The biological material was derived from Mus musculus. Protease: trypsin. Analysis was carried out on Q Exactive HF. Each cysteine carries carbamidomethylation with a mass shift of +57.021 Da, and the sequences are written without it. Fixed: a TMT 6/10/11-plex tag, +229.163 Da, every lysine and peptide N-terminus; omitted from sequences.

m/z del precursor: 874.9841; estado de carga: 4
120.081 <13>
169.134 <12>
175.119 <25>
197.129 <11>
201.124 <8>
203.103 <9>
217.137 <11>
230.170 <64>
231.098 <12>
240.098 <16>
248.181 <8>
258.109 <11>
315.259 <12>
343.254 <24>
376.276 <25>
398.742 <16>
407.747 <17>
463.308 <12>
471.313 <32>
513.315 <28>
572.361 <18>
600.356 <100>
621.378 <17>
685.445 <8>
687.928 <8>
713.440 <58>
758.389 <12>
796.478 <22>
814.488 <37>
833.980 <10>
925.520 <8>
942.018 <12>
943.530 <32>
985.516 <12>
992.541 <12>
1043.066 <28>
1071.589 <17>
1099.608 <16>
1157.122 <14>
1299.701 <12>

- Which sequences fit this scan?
  IQEITEQLDITTSEYEKEKLNER
Reliability: confident

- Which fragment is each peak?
  175.119 -> y(1), 203.103 -> internal TT, 230.170 -> intact tag, 231.098 -> internal TE, 240.098 -> internal QE-H2O, 258.109 -> internal QE, 315.259 -> a(1), 343.254 -> b(1), 471.313 -> b(2), 572.361 -> a(3), 600.356 -> b(3), 685.445 -> a(4), 687.928 -> y(7)(2+), 713.440 -> b(4), 796.478 -> b(5)-H2O, 814.488 -> b(5), 833.980 -> y(9)(2+), 925.520 -> b(6)-H2O, 942.018 -> y(11)(2+), 943.530 -> b(6), 992.541 -> y(12)(2+), 1043.066 -> y(13)(2+), 1071.589 -> b(7), 1099.608 -> y(14)(2+), 1157.122 -> y(15)(2+), 1299.701 -> b(9)

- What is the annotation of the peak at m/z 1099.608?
  That's y(14)(2+) at m/z 1099.608, in other words the last 14 residues (ITTSEYEKEKLNER), charge 2+.

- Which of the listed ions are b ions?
  b1, b2, b3, b4, b5, b6, b7 and b9.

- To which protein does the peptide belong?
  60 kDa heat shock protein, mitochondrial (Hspd1, P63038), residues 371 to 393.